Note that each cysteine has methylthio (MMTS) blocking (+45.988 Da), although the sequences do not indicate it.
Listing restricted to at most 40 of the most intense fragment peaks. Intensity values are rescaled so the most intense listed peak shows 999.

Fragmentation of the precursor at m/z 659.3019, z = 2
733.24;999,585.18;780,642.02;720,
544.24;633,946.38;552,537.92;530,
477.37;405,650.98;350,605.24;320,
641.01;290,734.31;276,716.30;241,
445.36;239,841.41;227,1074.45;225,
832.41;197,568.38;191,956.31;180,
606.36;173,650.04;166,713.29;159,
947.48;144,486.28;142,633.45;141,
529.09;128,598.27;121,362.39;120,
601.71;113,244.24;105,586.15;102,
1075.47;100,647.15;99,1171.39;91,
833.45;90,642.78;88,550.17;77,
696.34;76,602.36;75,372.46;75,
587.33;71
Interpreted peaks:
- y(4), 477.37
- y(5) +Q, 605.24
- y(6) +Q, 733.24
- y(7) +V, 832.41
- y(8) +N, 946.38
- y(9) +Q, 1074.45
- y(9) 2+, 537.92
- y(10) 2+ +Q, 601.71
- b(2) +DQ, 244.24
- b(4) +QN, 486.28
- b(5) +V, 585.18
- b(6) +Q, 713.29
- b(7) +Q, 841.41
- b(8) +D, 956.31
- b(10) +SQ, 1171.39
- y(6)-NH3, 716.30
- b(6)-NH3, 696.34
- b(5) M+1, 586.15
- y(6) M+1, 734.31
- y(7) M+1, 833.45
- y(8) M+1, 947.48
- y(9) M+1, 1075.47
Best match: DQQNVQQDSQK
Match confidence: 0.99
Modifications: none | Molecular formula: C51H84N18O23 | Calculated mass: 1316.5957 Da | Precursor mass error: -4.9 ppm | Matched intensity: 62% | Bonds covered: 9 of 10 | Source protein: Uncharacterized protein (BEMITA_LOCUS10223, A0A9P0CBD6) | Position in protein: 351-361 | Protein's organism: Bemisia tabaci | Order taken from the database: S9-Q10

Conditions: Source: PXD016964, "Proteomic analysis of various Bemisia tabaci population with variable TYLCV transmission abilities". Sampled organism(s): Bemisia tabaci. Whole-body proteomes of nine laboratory-reared whitefly populations from two cryptic species (MEAM1 and MED) differing in their ability to transmit Tomato yellow leaf curl virus were compared. The aim was to find insect and bacterial symbiont proteins associated with efficient virus transmission, with three biological and three technical replicates per population. The sample: material: whole adult insects; medium: cotton seedlings. For digestion, trypsin was used. Acquired on LTQ Orbitrap Velos. Fragment masses are of low resolution, good to about 0.5 m/z.